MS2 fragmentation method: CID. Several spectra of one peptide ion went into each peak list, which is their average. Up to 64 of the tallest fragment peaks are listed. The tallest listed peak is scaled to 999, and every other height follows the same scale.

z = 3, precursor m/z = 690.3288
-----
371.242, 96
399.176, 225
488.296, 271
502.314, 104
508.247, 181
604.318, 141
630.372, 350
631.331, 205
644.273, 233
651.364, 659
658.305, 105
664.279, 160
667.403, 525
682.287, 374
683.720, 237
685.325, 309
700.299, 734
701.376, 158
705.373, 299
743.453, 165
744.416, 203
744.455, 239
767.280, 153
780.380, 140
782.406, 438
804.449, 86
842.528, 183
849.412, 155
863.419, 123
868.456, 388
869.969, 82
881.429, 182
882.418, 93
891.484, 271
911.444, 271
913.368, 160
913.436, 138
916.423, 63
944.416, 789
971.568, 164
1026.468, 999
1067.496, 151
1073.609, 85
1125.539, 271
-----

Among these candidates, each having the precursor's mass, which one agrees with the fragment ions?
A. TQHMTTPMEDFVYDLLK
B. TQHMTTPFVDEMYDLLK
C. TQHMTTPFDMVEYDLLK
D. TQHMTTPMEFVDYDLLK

Answer: B

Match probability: 0.99
Peak annotations: b(7)++ 399.176, y(4)+ 488.296, b(11)++ 644.273, y(5)+ 651.364, b(6)-H2O+ 682.287, y(11)++ 685.325, b(6)+ 700.299, y(6)+ 782.406, y(7)+ 911.444, a(8)+ 916.423, b(8)+ 944.416, y(8)+ 1026.468, y(9)+ 1125.539